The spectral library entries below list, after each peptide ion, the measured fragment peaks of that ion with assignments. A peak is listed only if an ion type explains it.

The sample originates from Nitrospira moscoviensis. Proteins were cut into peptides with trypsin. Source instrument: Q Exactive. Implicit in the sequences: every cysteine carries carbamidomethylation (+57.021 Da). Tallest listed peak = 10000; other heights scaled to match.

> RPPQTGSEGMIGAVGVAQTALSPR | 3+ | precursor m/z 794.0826
BEGIN PEAKS
171.111,1465 [internal IG]
175.118,2118 [y(1)]
228.134,1504 [y(4)-NH3 2+]
272.170,3274 [y(2)]
359.202,5562 [y(3)]
472.284,2008 [y(4)]
543.326,2742 [y(5)]
606.297,3611 [b(12) 2+]
641.812,2494 [b(13) 2+]
644.367,2693 [y(6)]
719.864,1841 [b(15) 2+]
772.425,2517 [y(7)]
843.461,6094 [y(8)]
910.447,1796 [b(9)]
942.521,2069 [y(9)]
999.551,10000 [y(10)]
1041.475,5425 [b(10)]
1098.624,1863 [y(11)]
1226.687,2087 [y(13)]
1282.617,1550 [b(13)]
END PEAKS
Probability: 0.99

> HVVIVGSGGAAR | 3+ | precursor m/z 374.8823
BEGIN PEAKS
86.097,6574 [imm(L/I)]
87.055,471 [internal GG-CO]
110.071,2970 [imm(H)]
112.087,469 [imm(R-NH3)]
115.050,436 [internal GG]
117.066,450 [internal GS-CO]
129.065,549 [internal GA]
145.060,691 [internal GS]
158.092,1274 [y(1)-NH3]
175.118,10000 [y(1)]
209.139,1387 [a(2)]
229.129,731 [y(2)-NH3]
237.133,2411 [b(2)]
246.155,1326 [y(2)]
279.143,1644 [y(7)-H2O 2+]
317.194,670 [y(3)]
318.189,2483 [b(3)-H2O]
336.201,4089 [b(3)]
421.289,633 [a(4)]
431.235,1762 [y(5)]
449.283,2655 [b(4)]
518.266,482 [y(6)]
557.273,1101 [y(7)-H2O]
575.286,1805 [y(7)]
656.346,603 [y(8)-H2O]
END PEAKS
Probability: 0.99